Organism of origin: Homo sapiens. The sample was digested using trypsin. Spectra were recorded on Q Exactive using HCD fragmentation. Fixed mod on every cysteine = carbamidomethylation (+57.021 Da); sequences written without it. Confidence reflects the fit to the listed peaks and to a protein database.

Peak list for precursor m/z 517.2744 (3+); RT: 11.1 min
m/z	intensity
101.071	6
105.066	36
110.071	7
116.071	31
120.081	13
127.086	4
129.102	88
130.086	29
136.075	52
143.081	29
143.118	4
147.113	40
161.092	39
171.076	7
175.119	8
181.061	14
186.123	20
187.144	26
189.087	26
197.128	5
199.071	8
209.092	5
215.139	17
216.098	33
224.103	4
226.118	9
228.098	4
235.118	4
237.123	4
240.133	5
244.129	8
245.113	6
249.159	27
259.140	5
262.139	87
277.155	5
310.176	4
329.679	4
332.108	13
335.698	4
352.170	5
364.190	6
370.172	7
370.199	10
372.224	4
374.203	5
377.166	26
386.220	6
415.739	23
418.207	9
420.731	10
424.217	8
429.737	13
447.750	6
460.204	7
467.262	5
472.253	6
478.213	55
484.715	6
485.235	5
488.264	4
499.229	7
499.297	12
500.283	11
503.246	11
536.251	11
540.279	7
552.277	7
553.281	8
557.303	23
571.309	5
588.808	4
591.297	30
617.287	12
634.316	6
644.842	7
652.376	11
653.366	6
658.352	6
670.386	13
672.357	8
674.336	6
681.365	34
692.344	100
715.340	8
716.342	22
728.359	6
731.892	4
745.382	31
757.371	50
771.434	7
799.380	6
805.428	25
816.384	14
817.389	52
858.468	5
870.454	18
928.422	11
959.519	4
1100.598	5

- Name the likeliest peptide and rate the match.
  STGKENKITITN(deam)DK
Match probability: 99%
Competing matches: none

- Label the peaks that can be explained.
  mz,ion
129.10,y1-H2O
130.09,y1-NH3
147.11,y1
161.09,a2
171.08,b2-H2O
186.12,int GK
187.14,int IT-CO
189.09,b2
197.13,int IT-H2O
215.14,int IT
228.10,b3-H2O
244.13,y2-H2O
245.11,y2-NH3
262.14,y2
332.11,int TN(deam)D
364.19,b7-H2O++
374.20,b4
377.17,y3
420.73,b8-H2O++
429.74,b8++
460.20,y4-H2O
467.26,y8++
478.21,y4
485.24,b5-H2O
488.26,y13+++
500.28,int KENK
503.25,b5
588.81,y10++
591.30,y5
617.29,b6
644.84,b12++
672.36,y12-H2O++
674.34,y6-H2O
681.37,y12++
692.34,y6
728.36,b7-NH3
731.89,y13++
745.38,b7
805.43,y7
858.47,b8
959.52,b9